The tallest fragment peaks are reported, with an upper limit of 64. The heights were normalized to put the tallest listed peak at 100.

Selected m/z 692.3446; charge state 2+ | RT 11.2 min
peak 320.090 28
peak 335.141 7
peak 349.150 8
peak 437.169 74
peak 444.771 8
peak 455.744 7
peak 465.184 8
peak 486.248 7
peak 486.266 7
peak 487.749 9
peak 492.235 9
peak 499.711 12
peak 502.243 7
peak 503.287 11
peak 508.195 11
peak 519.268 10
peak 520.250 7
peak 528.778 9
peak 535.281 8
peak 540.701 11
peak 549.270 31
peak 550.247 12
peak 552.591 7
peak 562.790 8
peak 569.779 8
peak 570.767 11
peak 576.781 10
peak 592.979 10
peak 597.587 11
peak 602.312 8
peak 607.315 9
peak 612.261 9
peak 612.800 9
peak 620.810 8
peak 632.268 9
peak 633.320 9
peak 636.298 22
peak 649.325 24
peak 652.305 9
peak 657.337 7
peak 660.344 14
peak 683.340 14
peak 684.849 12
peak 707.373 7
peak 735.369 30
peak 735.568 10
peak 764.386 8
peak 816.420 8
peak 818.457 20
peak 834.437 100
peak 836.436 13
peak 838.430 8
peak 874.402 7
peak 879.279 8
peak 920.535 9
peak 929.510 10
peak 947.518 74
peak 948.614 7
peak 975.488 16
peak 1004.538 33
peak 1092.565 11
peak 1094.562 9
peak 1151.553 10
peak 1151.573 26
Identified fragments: 320.090: internal GM(ox)D, 437.169: y4, 487.749: y9-NH3 2+, 508.195: b5, 550.247: y5, 636.298: b6, 649.325: y6, 660.344: parent-CH4SO 2+, 683.340: parent-H2O 2+, 707.373: a7, 735.369: b7, 816.420: b8-H2O, 834.437: b8, 929.510: b9-H2O, 947.518: b9, 1004.538: b10, 1092.565: y10, 1151.573: b11
Leading candidate: AGYTDKVVIGM(ox)DV
Assignment confidence: 99%
Formula: C60H98N14O21S
Theoretical neutral mass: 1382.6752 Da
Precursor error: -0.4 ppm
Cleavages seen: 8 of 12
Protein: Alpha-enolase (ENO1, P06733)
Residues: 234-246
Peptide ends: one end was not made by the enzyme
Order not shown by the fragments: A1-Y3, T4-D5, D12-V13

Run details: The sample derives from Homo sapiens. The proteins had been digested by trypsin. Fragmentation was carried out by CID, with timsTOF Pro as the instrument.